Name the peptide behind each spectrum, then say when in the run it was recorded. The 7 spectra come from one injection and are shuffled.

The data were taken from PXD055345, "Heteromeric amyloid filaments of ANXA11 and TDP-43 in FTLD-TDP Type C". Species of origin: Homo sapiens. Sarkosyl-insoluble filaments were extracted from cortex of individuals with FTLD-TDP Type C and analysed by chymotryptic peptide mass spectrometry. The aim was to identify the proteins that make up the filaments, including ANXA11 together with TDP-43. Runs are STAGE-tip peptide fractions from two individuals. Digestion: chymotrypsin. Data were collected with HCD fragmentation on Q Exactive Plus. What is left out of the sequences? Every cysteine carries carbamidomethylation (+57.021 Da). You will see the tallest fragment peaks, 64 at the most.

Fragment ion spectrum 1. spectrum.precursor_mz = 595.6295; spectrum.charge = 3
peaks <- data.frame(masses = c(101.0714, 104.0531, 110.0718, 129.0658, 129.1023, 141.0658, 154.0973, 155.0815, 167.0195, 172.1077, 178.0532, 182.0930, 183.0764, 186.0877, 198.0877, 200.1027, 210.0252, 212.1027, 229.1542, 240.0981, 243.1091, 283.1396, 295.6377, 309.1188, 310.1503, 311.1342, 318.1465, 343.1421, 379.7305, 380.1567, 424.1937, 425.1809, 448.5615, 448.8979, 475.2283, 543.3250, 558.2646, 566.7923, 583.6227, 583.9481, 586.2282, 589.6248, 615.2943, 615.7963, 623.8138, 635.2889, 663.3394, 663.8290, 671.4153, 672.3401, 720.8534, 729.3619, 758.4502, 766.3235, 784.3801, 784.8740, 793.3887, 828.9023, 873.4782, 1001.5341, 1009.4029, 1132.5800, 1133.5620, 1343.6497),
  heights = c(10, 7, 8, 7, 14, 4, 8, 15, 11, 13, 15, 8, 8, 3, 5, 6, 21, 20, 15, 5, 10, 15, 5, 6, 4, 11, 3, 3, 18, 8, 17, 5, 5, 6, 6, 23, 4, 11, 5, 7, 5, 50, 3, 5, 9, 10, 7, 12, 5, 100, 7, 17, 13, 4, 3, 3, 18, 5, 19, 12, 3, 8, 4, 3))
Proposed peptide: QAGANPNMQDSKGRTPL
Match probability: 99%
Annotation: 229.1542 [y2+], 543.3250 [y5+], 671.4153 [y6+], 758.4502 [y7+], 379.7305 [y7++], 873.4782 [y8+], 1001.5341 [y9+], 1132.5800 [y10+], 566.7923 [y10++], 623.8138 [y11++], 672.3401 [y12++], 729.3619 [y13++], 793.3887 [y15++], 828.9023 [y16++], 200.1027 [b2+], 615.2943 [y11-NH3++], 663.3394 [y12-H2O++], 663.8290 [y12-NH3++], 720.8534 [y13-NH3++], 784.3801 [y15-H2O++], 784.8740 [y15-NH3++], 182.0930 [b2-H2O+], 183.0764 [b2-NH3+], 240.0981 [b3-NH3+], 310.1503 [b4-H2O+], 311.1342 [b4-NH3+], 424.1937 [b5-H2O+], 425.1809 [b5-NH3+], 635.2889 [b7-H2O+], 766.3235 [b8-H2O+], 101.0714 [a1+], 172.1077 [a2+], 589.6248 [precursor-H2O+++], 129.0658 [internal-AG], 186.0877 [internal-AN], 212.1027 [internal-NP], 243.1091 [internal-GAN], 283.1396 [internal-ANP], 343.1421 [internal-PNM], 586.2282 [internal-PNMQD], 104.0531 [immonium M], 615.7963 [y11-NH3++ iso1]
Recorded at 30.2 min

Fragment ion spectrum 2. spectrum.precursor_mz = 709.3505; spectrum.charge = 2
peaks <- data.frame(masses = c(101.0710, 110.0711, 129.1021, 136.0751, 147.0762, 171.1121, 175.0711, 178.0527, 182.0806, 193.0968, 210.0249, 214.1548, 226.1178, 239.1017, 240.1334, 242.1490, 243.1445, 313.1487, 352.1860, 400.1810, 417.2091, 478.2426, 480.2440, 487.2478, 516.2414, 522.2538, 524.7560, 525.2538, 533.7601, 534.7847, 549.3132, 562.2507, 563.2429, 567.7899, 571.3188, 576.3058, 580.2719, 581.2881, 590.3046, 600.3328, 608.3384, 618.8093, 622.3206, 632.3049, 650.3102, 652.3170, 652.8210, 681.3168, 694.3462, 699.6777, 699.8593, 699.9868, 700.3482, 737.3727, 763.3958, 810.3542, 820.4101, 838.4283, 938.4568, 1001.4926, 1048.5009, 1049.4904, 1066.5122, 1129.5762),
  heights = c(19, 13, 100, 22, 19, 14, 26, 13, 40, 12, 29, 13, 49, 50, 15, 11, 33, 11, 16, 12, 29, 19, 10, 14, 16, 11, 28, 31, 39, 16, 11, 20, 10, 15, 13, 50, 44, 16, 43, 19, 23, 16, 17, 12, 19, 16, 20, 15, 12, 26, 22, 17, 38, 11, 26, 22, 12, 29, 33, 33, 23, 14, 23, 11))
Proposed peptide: SSNKYTEKQIGY
Match probability: 99%
Annotation: 182.0806 [y1+], 239.1017 [y2+], 352.1860 [y3+], 480.2440 [y4+], 608.3384 [y5+], 737.3727 [y6+], 838.4283 [y7+], 1001.4926 [y8+], 1129.5762 [y9+], 622.3206 [y10++], 175.0711 [b2+], 417.2091 [b4+], 580.2719 [b5+], 681.3168 [b6+], 810.3542 [b7+], 938.4568 [b8+], 1066.5122 [b9+], 533.7601 [b9++], 590.3046 [b10++], 618.8093 [b11++], 820.4101 [y7-H2O+], 400.1810 [b4-NH3+], 563.2429 [b5-NH3+], 1048.5009 [b9-H2O+], 1049.4904 [b9-NH3+], 524.7560 [b9-H2O++], 525.2538 [b9-NH3++], 147.0762 [a2+], 700.3482 [precursor-H2O++], 171.1121 [internal-IG], 214.1548 [internal-QI-CO], 242.1490 [internal-QI], 243.1445 [internal-NK], 487.2478 [internal-TEKQ], 522.2538 [internal-KYTE], 101.0710 [immonium Q], 136.0751 [immonium Y]
Recorded at 28.0 min

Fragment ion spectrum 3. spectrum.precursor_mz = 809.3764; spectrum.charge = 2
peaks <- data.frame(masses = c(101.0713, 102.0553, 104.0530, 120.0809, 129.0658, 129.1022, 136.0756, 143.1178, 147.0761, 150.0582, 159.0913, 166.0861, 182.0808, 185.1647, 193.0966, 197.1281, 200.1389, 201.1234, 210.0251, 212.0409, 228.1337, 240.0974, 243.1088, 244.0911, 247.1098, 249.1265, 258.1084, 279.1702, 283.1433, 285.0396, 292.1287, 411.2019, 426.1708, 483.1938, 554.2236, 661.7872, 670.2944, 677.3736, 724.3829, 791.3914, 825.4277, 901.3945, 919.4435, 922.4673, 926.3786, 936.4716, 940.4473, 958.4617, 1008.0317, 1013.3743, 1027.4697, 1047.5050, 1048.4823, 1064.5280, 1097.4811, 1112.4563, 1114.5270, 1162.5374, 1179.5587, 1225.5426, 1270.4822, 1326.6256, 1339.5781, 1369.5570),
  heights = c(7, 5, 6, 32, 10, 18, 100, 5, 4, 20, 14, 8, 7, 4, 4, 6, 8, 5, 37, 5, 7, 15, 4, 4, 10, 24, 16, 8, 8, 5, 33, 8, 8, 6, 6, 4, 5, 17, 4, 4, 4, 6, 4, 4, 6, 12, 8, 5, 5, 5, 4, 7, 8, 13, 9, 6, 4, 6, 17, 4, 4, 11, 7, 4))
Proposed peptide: AGYFDQQMRQNLF
Match probability: 99%
Annotation: 166.0861 [y1+], 279.1702 [y2+], 677.3736 [y5+], 936.4716 [y7+], 1064.5280 [y8+], 1179.5587 [y9+], 1326.6256 [y10+], 129.0658 [b2+], 292.1287 [b3+], 554.2236 [b5+], 1097.4811 [b9+], 1225.5426 [b10+], 1339.5781 [b11+], 670.2944 [b11++], 791.3914 [y6-NH3+], 919.4435 [y7-NH3+], 1047.5050 [y8-NH3+], 1162.5374 [y9-NH3+], 661.7872 [b11-NH3++], 101.0713 [a2+], 200.1389 [internal-NL-CO], 228.1337 [internal-NL], 243.1088 [internal-QN], 244.0911 [internal-DQ], 104.0530 [immonium M], 120.0809 [immonium F], 136.0756 [immonium Y]
Recorded at 91.4 min

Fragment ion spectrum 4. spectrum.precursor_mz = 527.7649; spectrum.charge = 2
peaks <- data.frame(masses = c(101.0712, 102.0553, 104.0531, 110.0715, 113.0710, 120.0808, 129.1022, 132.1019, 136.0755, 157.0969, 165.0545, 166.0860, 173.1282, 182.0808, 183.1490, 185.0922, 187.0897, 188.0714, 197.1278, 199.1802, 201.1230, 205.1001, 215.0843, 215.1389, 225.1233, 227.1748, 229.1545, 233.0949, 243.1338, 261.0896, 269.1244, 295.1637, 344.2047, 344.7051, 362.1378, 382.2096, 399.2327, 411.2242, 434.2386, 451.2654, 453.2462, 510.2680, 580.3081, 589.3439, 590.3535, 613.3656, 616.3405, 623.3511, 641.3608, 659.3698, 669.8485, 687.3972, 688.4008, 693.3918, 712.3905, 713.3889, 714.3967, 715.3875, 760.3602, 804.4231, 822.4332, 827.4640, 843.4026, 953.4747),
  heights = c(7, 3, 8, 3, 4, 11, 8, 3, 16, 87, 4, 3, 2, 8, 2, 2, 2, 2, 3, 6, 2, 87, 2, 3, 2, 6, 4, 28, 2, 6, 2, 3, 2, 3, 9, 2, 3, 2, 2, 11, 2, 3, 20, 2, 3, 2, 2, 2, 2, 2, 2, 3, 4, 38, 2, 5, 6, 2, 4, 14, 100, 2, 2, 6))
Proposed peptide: TMELERLY
Match probability: 99%
Annotation: 182.0808 [y1+], 295.1637 [y2+], 451.2654 [y3+], 580.3081 [y4+], 693.3918 [y5+], 822.4332 [y6+], 953.4747 [y7+], 233.0949 [b2+], 362.1378 [b3+], 760.3602 [b6+], 434.2386 [y3-NH3+], 804.4231 [y6-H2O+], 215.0843 [b2-H2O+], 205.1001 [a2+], 215.1389 [internal-EL-CO], 225.1233 [internal-EL-H2O], 243.1338 [internal-EL], 261.0896 [internal-ME], 399.2327 [internal-LER], 102.0553 [immonium E], 104.0531 [immonium M], 136.0755 [immonium Y]
Recorded at 75.5 min

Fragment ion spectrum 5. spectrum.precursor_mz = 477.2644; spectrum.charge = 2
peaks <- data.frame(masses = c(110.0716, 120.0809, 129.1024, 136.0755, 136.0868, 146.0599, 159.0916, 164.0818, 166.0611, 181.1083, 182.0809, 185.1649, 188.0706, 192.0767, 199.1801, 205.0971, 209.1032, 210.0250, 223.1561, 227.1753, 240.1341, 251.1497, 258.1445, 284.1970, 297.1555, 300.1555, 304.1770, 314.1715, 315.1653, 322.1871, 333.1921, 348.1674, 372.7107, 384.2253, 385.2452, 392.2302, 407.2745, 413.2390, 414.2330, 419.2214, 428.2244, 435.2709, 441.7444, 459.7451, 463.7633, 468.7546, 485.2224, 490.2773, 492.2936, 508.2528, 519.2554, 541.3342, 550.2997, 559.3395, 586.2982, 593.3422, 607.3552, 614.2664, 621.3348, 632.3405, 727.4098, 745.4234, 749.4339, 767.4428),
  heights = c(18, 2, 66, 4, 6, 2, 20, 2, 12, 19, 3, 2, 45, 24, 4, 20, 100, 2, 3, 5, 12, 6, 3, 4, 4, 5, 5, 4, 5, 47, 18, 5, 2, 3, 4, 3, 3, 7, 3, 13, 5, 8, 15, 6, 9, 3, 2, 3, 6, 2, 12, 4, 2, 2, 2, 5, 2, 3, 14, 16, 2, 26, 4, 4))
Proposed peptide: AHLLGEKW
Match probability: 99%
Annotation: 205.0971 [y1+], 333.1921 [y2+], 519.2554 [y4+], 632.3405 [y5+], 745.4234 [y6+], 441.7444 [y7++], 209.1032 [b2+], 322.1871 [b3+], 435.2709 [b4+], 492.2936 [b5+], 621.3348 [b6+], 749.4339 [b7+], 727.4098 [y6-H2O+], 304.1770 [b3-H2O+], 181.1083 [a2+], 407.2745 [a4+], 593.3422 [a6+], 468.7546 [precursor-NH3++], 199.1801 [internal-LL-CO], 223.1561 [internal-HL-CO], 227.1753 [internal-LL], 240.1341 [internal-EK-H2O], 251.1497 [internal-HL], 258.1445 [internal-EK], 284.1970 [internal-LLG], 297.1555 [internal-GEK-H2O], 300.1555 [internal-LGE], 315.1653 [internal-GEK], 413.2390 [internal-LLGE], 110.0716 [immonium H], 159.0916 [immonium W]
Recorded at 50.7 min

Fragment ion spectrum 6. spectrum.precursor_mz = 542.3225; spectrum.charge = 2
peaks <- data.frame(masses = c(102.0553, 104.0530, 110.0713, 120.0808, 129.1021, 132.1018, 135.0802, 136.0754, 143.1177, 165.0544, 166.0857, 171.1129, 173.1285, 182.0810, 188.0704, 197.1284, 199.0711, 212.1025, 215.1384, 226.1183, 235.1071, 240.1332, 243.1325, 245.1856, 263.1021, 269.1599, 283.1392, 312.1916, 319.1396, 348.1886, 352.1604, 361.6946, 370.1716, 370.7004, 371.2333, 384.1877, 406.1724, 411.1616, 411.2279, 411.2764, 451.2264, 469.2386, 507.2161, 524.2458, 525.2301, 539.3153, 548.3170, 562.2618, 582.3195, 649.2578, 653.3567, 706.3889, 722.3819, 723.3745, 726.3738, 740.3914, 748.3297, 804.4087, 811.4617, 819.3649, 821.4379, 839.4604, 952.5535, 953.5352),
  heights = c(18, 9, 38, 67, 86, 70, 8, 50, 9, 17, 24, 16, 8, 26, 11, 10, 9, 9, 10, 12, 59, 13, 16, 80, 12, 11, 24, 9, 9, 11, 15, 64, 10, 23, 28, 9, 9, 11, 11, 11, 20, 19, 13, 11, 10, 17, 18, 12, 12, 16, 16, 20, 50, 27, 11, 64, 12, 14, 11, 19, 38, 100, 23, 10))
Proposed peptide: KELPANSVLL
Match probability: 98%
Annotation: 132.1018 [y1+], 245.1856 [y2+], 539.3153 [b5+], 653.3567 [b6+], 740.3914 [b7+], 370.7004 [b7++], 839.4604 [b8+], 952.5535 [b9+], 240.1332 [b2-H2O+], 722.3819 [b7-H2O+], 361.6946 [b7-H2O++], 411.2279 [b8-H2O++], 811.4617 [a8+], 215.1384 [internal-EL-CO], 243.1325 [internal-EL], 283.1392 [internal-PAN], 370.1716 [internal-PANS], 469.2386 [internal-PANSV], 582.3195 [internal-PANSVL], 102.0553 [immonium E]
Recorded at 69.5 min

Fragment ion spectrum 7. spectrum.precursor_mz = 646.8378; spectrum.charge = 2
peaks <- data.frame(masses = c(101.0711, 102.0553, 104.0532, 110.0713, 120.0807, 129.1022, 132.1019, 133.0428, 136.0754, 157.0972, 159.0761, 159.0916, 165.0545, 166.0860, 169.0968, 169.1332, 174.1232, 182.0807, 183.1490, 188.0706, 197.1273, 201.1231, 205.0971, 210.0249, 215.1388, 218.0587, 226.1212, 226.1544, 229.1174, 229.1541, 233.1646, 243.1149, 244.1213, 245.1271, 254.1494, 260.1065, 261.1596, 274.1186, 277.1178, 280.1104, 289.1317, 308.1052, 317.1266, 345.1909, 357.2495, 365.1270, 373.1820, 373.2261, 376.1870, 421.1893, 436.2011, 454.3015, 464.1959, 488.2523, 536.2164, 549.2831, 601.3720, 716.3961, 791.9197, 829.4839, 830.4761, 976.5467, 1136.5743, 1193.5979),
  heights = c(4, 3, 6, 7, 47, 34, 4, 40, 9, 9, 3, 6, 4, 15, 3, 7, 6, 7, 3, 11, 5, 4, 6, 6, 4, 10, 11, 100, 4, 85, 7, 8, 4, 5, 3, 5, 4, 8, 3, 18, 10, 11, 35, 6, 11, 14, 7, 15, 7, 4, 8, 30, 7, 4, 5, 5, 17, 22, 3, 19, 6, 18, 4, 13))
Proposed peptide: VGCFIDFPKPL
Match probability: 99%
Annotation: 132.1019 [y1+], 229.1541 [y2+], 357.2495 [y3+], 454.3015 [y4+], 601.3720 [y5+], 716.3961 [y6+], 829.4839 [y7+], 976.5467 [y8+], 1136.5743 [y9+], 1193.5979 [y10+], 157.0972 [b2+], 317.1266 [b3+], 464.1959 [b4+], 129.1022 [a2+], 289.1317 [a3+], 436.2011 [a4+], 201.1231 [internal-ID-CO], 218.0587 [internal-GC], 226.1544 [internal-PK], 229.1174 [internal-ID], 233.1646 [internal-FI-CO], 245.1271 [internal-FP], 261.1596 [internal-FI], 280.1104 [internal-CF-CO], 308.1052 [internal-CF], 365.1270 [internal-GCF], 376.1870 [internal-FID], 421.1893 [internal-CFI], 488.2523 [internal-DFPK], 536.2164 [internal-CFID], 120.0807 [immonium F], 133.0428 [immonium C(cam)]
Recorded at 96.5 min